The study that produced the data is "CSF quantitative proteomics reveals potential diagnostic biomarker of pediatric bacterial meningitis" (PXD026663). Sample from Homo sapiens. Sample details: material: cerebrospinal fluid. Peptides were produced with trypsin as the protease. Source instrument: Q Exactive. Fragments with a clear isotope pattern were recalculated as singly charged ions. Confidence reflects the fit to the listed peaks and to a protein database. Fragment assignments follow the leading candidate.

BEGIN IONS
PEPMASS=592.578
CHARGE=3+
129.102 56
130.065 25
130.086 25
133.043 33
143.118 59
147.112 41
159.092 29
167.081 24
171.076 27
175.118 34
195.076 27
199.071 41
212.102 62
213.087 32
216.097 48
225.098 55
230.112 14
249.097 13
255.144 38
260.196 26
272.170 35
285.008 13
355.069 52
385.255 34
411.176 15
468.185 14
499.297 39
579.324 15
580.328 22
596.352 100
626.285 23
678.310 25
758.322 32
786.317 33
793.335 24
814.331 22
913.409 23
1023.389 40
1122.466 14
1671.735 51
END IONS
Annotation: 129.102 is y1-H2O+; 130.086 is y1-NH3+; 133.043 is Imm-C(cam); 147.112 is y1+; 159.092 is Imm-W; 216.097 is a2+; 260.196 is y2+; 411.176 is SHW internal; 468.185 is b4+; 678.310 is y5+; 793.335 is y6+; 1023.389 is y8+; 1122.466 is y9+
Call: [+57.0215]-GESHWVDDDC[+57.0215]EEIK (35%); GESH[+57.0215]WVDDDC[+57.0215]EEIK (30%); GE[+57.0215]SHWVDDDC[+57.0215]EEIK (10%)